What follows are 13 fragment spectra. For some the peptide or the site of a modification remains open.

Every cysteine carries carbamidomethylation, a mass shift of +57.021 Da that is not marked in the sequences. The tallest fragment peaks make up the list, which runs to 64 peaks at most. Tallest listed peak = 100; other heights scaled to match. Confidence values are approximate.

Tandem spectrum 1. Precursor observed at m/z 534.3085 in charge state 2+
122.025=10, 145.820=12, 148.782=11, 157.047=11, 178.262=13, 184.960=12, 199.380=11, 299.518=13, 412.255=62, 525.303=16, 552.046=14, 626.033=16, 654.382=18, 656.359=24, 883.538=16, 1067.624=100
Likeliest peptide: SPTKLEPPAK
Match confidence: fairly confident
What each peak is:
122.025=10 "n/a", 145.820=12 "n/a", 148.782=11 "n/a", 157.047=11 "n/a", 178.262=13 "n/a", 184.960=12 "n/a", 199.380=11 "n/a", 299.518=13 "n/a", 412.255=62 "y4", 525.303=16 "precursor-18^2", 552.046=14 "n/a", 626.033=16 "n/a", 654.382=18 "y6", 656.359=24 "b6", 883.538=16 "y8", 1067.624=100 "n/a"

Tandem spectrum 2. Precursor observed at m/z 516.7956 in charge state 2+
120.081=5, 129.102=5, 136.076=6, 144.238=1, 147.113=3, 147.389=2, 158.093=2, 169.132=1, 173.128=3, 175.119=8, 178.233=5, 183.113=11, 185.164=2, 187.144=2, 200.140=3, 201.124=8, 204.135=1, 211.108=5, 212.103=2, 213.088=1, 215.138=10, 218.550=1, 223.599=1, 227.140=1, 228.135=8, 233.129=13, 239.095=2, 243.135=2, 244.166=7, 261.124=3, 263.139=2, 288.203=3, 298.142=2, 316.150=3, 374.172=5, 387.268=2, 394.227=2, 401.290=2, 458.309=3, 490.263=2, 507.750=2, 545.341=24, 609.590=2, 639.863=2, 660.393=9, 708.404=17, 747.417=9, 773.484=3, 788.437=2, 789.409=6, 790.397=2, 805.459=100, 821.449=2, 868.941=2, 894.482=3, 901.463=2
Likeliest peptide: LNPYSAVLR
Match confidence: confident
What each peak is:
120.081=5 "n/a", 129.102=5 "n/a", 136.076=6 "Imm-Y", 144.238=1 "n/a", 147.113=3 "n/a", 147.389=2 "n/a", 158.093=2 "y1-17", 169.132=1 "n/a", 173.128=3 "n/a", 175.119=8 "y1", 178.233=5 "n/a", 183.113=11 "n/a", 185.164=2 "n/a", 187.144=2 "n/a", 200.140=3 "a2", 201.124=8 "n/a", 204.135=1 "n/a", 211.108=5 "b2-17", 212.103=2 "internal-NP", 213.088=1 "n/a", 215.138=10 "n/a", 218.550=1 "n/a", 223.599=1 "n/a", 227.140=1 "n/a", 228.135=8 "b2", 233.129=13 "internal-PY-28", 239.095=2 "n/a", 243.135=2 "n/a", 244.166=7 "n/a", 261.124=3 "internal-PY", 263.139=2 "n/a", 288.203=3 "y2", 298.142=2 "n/a", 316.150=3 "n/a", 374.172=5 "n/a", 387.268=2 "y3", 394.227=2 "y7-18^2", 401.290=2 "n/a", 458.309=3 "y4", 490.263=2 "n/a", 507.750=2 "n/a", 545.341=24 "y5", 609.590=2 "n/a", 639.863=2 "n/a", 660.393=9 "n/a", 708.404=17 "y6", 747.417=9 "n/a", 773.484=3 "n/a", 788.437=2 "y7-17", 789.409=6 "n/a", 790.397=2 "n/a", 805.459=100 "y7", 821.449=2 "n/a", 868.941=2 "n/a", 894.482=3 "n/a", 901.463=2 "n/a"

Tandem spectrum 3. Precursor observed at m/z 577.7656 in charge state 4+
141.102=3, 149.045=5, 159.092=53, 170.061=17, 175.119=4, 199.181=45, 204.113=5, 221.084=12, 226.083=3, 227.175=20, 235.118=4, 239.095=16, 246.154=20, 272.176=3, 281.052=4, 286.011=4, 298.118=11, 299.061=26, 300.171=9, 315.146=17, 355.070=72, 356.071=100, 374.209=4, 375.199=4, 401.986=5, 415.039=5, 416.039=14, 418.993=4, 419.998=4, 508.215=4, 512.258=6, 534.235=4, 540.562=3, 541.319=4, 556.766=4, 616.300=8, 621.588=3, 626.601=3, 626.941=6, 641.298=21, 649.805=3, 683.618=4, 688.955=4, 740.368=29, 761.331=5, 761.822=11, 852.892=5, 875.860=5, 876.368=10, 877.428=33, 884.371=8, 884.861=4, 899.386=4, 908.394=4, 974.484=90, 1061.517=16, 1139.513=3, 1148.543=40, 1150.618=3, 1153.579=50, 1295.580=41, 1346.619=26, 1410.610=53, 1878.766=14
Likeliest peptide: ILWQNNEDM(+15.99)SSPHVEHEAR
Match confidence: confident
What each peak is:
141.102=3 "n/a", 149.045=5 "n/a", 159.092=53 "Imm-W", 170.061=17 "n/a", 175.119=4 "y1", 199.181=45 "a2", 204.113=5 "n/a", 221.084=12 "n/a", 226.083=3 "n/a", 227.175=20 "b2", 235.118=4 "internal-PH", 239.095=16 "n/a", 246.154=20 "y2", 272.176=3 "internal-LW-28", 281.052=4 "n/a", 286.011=4 "n/a", 298.118=11 "n/a", 299.061=26 "n/a", 300.171=9 "internal-LW", 315.146=17 "internal-WQ", 355.070=72 "n/a", 356.071=100 "n/a", 374.209=4 "n/a", 375.199=4 "y3", 401.986=5 "n/a", 415.039=5 "n/a", 416.039=14 "n/a", 418.993=4 "n/a", 419.998=4 "n/a", 508.215=4 "n/a", 512.258=6 "y4", 534.235=4 "n/a", 540.562=3 "n/a", 541.319=4 "b4", 556.766=4 "n/a", 616.300=8 "n/a", 621.588=3 "n/a", 626.601=3 "n/a", 626.941=6 "n/a", 641.298=21 "y5", 649.805=3 "n/a", 683.618=4 "n/a", 688.955=4 "n/a", 740.368=29 "y6", 761.331=5 "y13-18^2", 761.822=11 "y13-17^2", 852.892=5 "n/a", 875.860=5 "y15-17^2", 876.368=10 "y15-17^2+i", 877.428=33 "y7", 884.371=8 "y15^2", 884.861=4 "n/a", 899.386=4 "n/a", 908.394=4 "n/a", 974.484=90 "y8", 1061.517=16 "y9", 1139.513=3 "n/a", 1148.543=40 "y10", 1150.618=3 "n/a", 1153.579=50 "n/a", 1295.580=41 "y11", 1346.619=26 "n/a", 1410.610=53 "y12", 1878.766=14 "y16-17"

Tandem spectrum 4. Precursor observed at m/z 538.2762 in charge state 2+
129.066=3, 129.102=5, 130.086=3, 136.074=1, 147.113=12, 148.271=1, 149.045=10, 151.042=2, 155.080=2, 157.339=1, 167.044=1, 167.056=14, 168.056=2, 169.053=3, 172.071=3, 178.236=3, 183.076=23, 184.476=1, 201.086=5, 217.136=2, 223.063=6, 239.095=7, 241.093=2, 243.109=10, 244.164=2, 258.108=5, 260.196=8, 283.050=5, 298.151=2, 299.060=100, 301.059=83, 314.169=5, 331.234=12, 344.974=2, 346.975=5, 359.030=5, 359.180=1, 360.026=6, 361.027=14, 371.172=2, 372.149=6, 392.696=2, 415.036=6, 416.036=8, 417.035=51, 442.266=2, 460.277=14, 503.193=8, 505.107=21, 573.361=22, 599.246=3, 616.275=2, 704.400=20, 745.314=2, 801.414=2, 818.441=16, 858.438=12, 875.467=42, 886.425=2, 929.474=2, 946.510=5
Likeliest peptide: (+42.01)-SAGNMLEALK
Match confidence: confident
What each peak is:
129.066=3 "n/a", 129.102=5 "y1-18", 130.086=3 "y1-17", 136.074=1 "n/a", 147.113=12 "y1", 148.271=1 "n/a", 149.045=10 "n/a", 151.042=2 "n/a", 155.080=2 "n/a", 157.339=1 "n/a", 167.044=1 "n/a", 167.056=14 "n/a", 168.056=2 "n/a", 169.053=3 "n/a", 172.071=3 "n/a", 178.236=3 "n/a", 183.076=23 "b2-18", 184.476=1 "n/a", 201.086=5 "b2", 217.136=2 "n/a", 223.063=6 "n/a", 239.095=7 "n/a", 241.093=2 "n/a", 243.109=10 "internal-AGN", 244.164=2 "n/a", 258.108=5 "b3", 260.196=8 "y2", 283.050=5 "n/a", 298.151=2 "n/a", 299.060=100 "n/a", 301.059=83 "n/a", 314.169=5 "internal-LEA", 331.234=12 "y3", 344.974=2 "n/a", 346.975=5 "n/a", 359.030=5 "n/a", 359.180=1 "n/a", 360.026=6 "n/a", 361.027=14 "n/a", 371.172=2 "n/a", 372.149=6 "b4", 392.696=2 "n/a", 415.036=6 "n/a", 416.036=8 "n/a", 417.035=51 "n/a", 442.266=2 "y4-18", 460.277=14 "y4", 503.193=8 "b5", 505.107=21 "n/a", 573.361=22 "y5", 599.246=3 "b6-17", 616.275=2 "b6", 704.400=20 "y6", 745.314=2 "b7", 801.414=2 "y7-17", 818.441=16 "y7", 858.438=12 "y8-17", 875.467=42 "y8", 886.425=2 "n/a", 929.474=2 "y9-17", 946.510=5 "y9"

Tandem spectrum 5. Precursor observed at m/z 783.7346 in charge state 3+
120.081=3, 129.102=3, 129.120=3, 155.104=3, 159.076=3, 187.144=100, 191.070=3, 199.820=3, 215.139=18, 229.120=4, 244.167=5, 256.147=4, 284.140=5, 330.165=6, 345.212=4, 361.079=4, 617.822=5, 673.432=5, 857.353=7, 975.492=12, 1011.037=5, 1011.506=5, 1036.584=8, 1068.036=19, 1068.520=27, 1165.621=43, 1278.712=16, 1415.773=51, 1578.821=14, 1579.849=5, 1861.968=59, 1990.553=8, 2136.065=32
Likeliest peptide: TIDASPWYHIESFETLVGRK
Match confidence: fairly confident
What each peak is:
120.081=3 "Imm-F", 129.102=3 "y1-18", 129.120=3 "n/a", 155.104=3 "n/a", 159.076=3 "internal-AS", 187.144=100 "a2", 191.070=3 "n/a", 199.820=3 "n/a", 215.139=18 "b2", 229.120=4 "internal-ID", 244.167=5 "n/a", 256.147=4 "internal-PW-28", 284.140=5 "internal-PW", 330.165=6 "b3", 345.212=4 "n/a", 361.079=4 "n/a", 617.822=5 "n/a", 673.432=5 "y6", 857.353=7 "n/a", 975.492=12 "n/a", 1011.037=5 "n/a", 1011.506=5 "n/a", 1036.584=8 "y9", 1068.036=19 "y18^2", 1068.520=27 "n/a", 1165.621=43 "y10", 1278.712=16 "y11", 1415.773=51 "y12", 1578.821=14 "y13", 1579.849=5 "n/a", 1861.968=59 "y15", 1990.553=8 "n/a", 2136.065=32 "n/a"

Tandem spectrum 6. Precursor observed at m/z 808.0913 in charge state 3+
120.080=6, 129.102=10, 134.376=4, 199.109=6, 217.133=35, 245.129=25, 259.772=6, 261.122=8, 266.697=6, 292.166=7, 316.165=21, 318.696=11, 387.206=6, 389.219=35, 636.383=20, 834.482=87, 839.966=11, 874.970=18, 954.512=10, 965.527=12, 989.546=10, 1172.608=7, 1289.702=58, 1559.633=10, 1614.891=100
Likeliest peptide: AEPFASAAPYKPQVMPTPPPVAR
Match confidence: fairly confident
What each peak is:
120.080=6 "Imm-F", 129.102=10 "n/a", 134.376=4 "n/a", 199.109=6 "internal-PT", 217.133=35 "internal-PF-28", 245.129=25 "internal-PF", 259.772=6 "n/a", 261.122=8 "internal-PY", 266.697=6 "n/a", 292.166=7 "internal-YK", 316.165=21 "internal-PFA", 318.696=11 "y6^2", 387.206=6 "n/a", 389.219=35 "internal-PYK", 636.383=20 "y6", 834.482=87 "y8", 839.966=11 "n/a", 874.970=18 "y16^2", 954.512=10 "n/a", 965.527=12 "y9", 989.546=10 "y19^2", 1172.608=7 "n/a", 1289.702=58 "y12", 1559.633=10 "n/a", 1614.891=100 "n/a"

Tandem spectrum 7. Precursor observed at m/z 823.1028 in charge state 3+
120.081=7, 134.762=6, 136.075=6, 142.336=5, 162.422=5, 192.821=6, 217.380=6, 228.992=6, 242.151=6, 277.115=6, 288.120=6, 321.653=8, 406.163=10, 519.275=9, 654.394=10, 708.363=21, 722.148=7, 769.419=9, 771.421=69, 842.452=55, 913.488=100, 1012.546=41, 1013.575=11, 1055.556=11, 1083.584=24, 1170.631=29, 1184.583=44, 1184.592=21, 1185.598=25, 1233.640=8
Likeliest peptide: ARAELLDQSAELSAVAAPAWELR
Match confidence: fairly confident
What each peak is:
120.081=7 "n/a", 134.762=6 "n/a", 136.075=6 "n/a", 142.336=5 "n/a", 162.422=5 "n/a", 192.821=6 "n/a", 217.380=6 "n/a", 228.992=6 "n/a", 242.151=6 "internal-AVA", 277.115=6 "n/a", 288.120=6 "internal-SAE", 321.653=8 "n/a", 406.163=10 "n/a", 519.275=9 "b10-18^2", 654.394=10 "b6", 708.363=21 "n/a", 722.148=7 "n/a", 769.419=9 "b7", 771.421=69 "y6", 842.452=55 "y7", 913.488=100 "y8", 1012.546=41 "y9", 1013.575=11 "n/a", 1055.556=11 "b10", 1083.584=24 "y10", 1170.631=29 "y11", 1184.583=44 "n/a", 1184.592=21 "b11", 1185.598=25 "b11+i", 1233.640=8 "n/a"

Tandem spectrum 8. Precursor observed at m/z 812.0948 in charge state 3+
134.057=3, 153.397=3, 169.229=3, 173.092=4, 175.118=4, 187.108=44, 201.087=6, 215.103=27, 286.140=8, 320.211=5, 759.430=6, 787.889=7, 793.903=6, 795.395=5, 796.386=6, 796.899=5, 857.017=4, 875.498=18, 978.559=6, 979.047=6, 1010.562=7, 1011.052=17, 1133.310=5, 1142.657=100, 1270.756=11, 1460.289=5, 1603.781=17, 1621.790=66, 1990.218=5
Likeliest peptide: DVAEGADFLM(+15.99)VKPGLPYLDIVR
Match confidence: fairly confident
What each peak is:
134.057=3 "n/a", 153.397=3 "n/a", 169.229=3 "n/a", 173.092=4 "internal-AE-28", 175.118=4 "y1", 187.108=44 "a2", 201.087=6 "internal-AE", 215.103=27 "b2", 286.140=8 "b3", 320.211=5 "n/a", 759.430=6 "n/a", 787.889=7 "n/a", 793.903=6 "n/a", 795.395=5 "n/a", 796.386=6 "n/a", 796.899=5 "n/a", 857.017=4 "n/a", 875.498=18 "y7", 978.559=6 "n/a", 979.047=6 "n/a", 1010.562=7 "y18^2", 1011.052=17 "n/a", 1133.310=5 "n/a", 1142.657=100 "y10", 1270.756=11 "y11", 1460.289=5 "n/a", 1603.781=17 "n/a", 1621.790=66 "n/a", 1990.218=5 "n/a"

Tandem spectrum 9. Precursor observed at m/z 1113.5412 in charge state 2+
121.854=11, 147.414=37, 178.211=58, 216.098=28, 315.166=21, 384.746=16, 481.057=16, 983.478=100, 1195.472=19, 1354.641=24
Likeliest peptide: NTVLDDTIELEPLTGEDSHK
Match confidence: tentative
What each peak is:
121.854=11 "n/a", 147.414=37 "n/a", 178.211=58 "n/a", 216.098=28 "b2", 315.166=21 "b3", 384.746=16 "n/a", 481.057=16 "n/a", 983.478=100 "y9", 1195.472=19 "n/a", 1354.641=24 "y12"

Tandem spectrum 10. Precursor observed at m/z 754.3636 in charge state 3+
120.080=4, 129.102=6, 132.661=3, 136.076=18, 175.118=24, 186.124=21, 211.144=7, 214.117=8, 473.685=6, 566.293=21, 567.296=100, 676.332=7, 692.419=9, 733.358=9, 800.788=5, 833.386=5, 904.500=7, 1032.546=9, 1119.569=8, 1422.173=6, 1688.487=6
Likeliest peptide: KKPCSRFATGTCQFGSICR
Match confidence: tentative
What each peak is:
120.080=4 "Imm-F", 129.102=6 "b2^2", 132.661=3 "n/a", 136.076=18 "n/a", 175.118=24 "y1", 186.124=21 "n/a", 211.144=7 "n/a", 214.117=8 "n/a", 473.685=6 "n/a", 566.293=21 "n/a", 567.296=100 "b10^2", 676.332=7 "n/a", 692.419=9 "n/a", 733.358=9 "n/a", 800.788=5 "n/a", 833.386=5 "n/a", 904.500=7 "b7", 1032.546=9 "n/a", 1119.569=8 "n/a", 1422.173=6 "n/a", 1688.487=6 "n/a"

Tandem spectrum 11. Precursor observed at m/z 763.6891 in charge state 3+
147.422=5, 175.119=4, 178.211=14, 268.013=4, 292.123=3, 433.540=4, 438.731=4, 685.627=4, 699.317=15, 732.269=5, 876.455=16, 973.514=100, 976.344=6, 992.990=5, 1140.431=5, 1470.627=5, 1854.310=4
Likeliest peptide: IGEDSDDDELGVAPPVNDIYR
Match confidence: fairly confident
What each peak is:
147.422=5 "n/a", 175.119=4 "y1", 178.211=14 "n/a", 268.013=4 "n/a", 292.123=3 "n/a", 433.540=4 "n/a", 438.731=4 "y7^2", 685.627=4 "n/a", 699.317=15 "n/a", 732.269=5 "b7", 876.455=16 "y7", 973.514=100 "y8", 976.344=6 "b9", 992.990=5 "n/a", 1140.431=5 "n/a", 1470.627=5 "n/a", 1854.310=4 "n/a"

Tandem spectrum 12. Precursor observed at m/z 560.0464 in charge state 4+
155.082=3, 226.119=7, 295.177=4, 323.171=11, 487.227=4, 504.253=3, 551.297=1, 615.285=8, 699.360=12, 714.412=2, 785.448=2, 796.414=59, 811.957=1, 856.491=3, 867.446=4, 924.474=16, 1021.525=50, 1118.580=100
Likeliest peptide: RTNDQPQINTNVAAPNKVEK
Match confidence: fairly confident
What each peak is:
155.082=3 "n/a", 226.119=7 "n/a", 295.177=4 "n/a", 323.171=11 "n/a", 487.227=4 "b4", 504.253=3 "n/a", 551.297=1 "n/a", 615.285=8 "b5", 699.360=12 "n/a", 714.412=2 "y6", 785.448=2 "y7", 796.414=59 "n/a", 811.957=1 "y15^2", 856.491=3 "y8", 867.446=4 "y16-17^2", 924.474=16 "y17-18^2", 1021.525=50 "n/a", 1118.580=100 "n/a"

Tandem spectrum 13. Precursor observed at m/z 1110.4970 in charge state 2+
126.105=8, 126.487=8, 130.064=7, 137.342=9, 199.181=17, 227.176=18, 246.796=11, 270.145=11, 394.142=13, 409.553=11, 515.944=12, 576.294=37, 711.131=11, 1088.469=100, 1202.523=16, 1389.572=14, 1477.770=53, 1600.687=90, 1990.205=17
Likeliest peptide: LIMFDPDWNPANDDQAMAR
Match confidence: fairly confident
What each peak is:
126.105=8 "n/a", 126.487=8 "n/a", 130.064=7 "n/a", 137.342=9 "n/a", 199.181=17 "a2", 227.176=18 "b2", 246.796=11 "n/a", 270.145=11 "n/a", 394.142=13 "internal-MFD", 409.553=11 "n/a", 515.944=12 "n/a", 576.294=37 "y5", 711.131=11 "n/a", 1088.469=100 "y10", 1202.523=16 "y11", 1389.572=14 "n/a", 1477.770=53 "n/a", 1600.687=90 "y14", 1990.205=17 "n/a"

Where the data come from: Organisms in this study: Spodoptera frugiperda and Trichoplusia ni. Digest: trypsin. Multiply charged fragments may be listed at their singly charged m/z, since the data were charge-deconvoluted.